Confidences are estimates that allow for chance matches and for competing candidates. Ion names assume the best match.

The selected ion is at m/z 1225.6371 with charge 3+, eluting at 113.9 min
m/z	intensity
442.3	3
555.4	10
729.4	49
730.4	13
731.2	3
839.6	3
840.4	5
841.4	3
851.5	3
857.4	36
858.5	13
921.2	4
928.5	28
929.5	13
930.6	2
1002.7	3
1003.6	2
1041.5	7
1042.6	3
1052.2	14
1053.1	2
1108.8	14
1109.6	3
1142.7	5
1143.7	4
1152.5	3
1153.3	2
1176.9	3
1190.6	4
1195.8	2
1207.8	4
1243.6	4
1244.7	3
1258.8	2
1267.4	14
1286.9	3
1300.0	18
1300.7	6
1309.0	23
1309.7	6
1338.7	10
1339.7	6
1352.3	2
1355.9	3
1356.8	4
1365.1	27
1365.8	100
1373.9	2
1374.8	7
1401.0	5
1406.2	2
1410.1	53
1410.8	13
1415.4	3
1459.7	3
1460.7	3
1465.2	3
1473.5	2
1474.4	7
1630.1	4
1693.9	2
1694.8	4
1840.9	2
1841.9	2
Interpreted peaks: 729.4 [y6] | 857.4 [y7 +Q] | 928.5 [y8 +A] | 1041.5 [y9 +L] | 1142.7 [y10 +T] | 1243.6 [y11 +T] | 1459.7 [y13 +SE] | 442.3 [b2 +[TMT6plex]-VL] | 555.4 [b3 +L] | 851.5 [b6 +PAQ] | 1338.7 [b10] | 1693.9 [b13 +PEE] | 1840.9 [b14 +F] | 1002.7 [b15++ +Y] | 1052.2 [b16++ +V] | 1108.8 [b17++ +L] | 1267.4 [b20++ +SET] | 1410.1 [b23++ +TLA] | 840.4 [y7-NH3] | 1309.0 [b21-H2O++] | 1365.1 [b22-H2O++] | 730.4 [y6 iso1] | 841.4 [y7-NH3 iso1] | 858.5 [y7 iso1] | 929.5 [y8 iso1] | 1042.6 [y9 iso1] | 1143.7 [y10 iso1] | 1244.7 [y11 iso1] | 1339.7 [b10 iso1] | 1460.7 [y13 iso1] | 1841.9 [b14 iso1]
Peptide: [TMT6plex]-VLLPAQDQEDPEEFYVLSETTLAQPQSLER - 90%
Molecular formula: C160[13C]4H257N38[15N]O56
Calculated monoisotopic mass: 3673.8566 Da
Mass error: +8.9 ppm
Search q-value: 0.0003
From protein: UBX domain-containing protein 6 (UBXN6, Q9BZV1)
Residues: 226-255
Species: Homo sapiens

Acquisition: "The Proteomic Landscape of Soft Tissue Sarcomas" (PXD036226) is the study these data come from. The sample was sourced from Homo sapiens. Proteomic profiling of formalin-fixed paraffin-embedded tumour specimens from 321 soft tissue sarcoma patients across 11 histological subtypes, to find molecular subgroups and prognostic signatures. Samples were multiplexed with TMT 11-plex alongside a pooled reference channel and fractionated, so each run holds a mix of patients. Conditions of this sample: material: formalin-fixed paraffin-embedded tumour tissue; clinical group: soft tissue sarcoma; mixed: 10 sarcoma patient samples plus pooled reference; fraction: high-pH fraction 04. Protease used: trypsin. Instrument: Orbitrap Fusion Lumos (fragmentation by CID). Fragment m/z values are accurate only to about 0.5.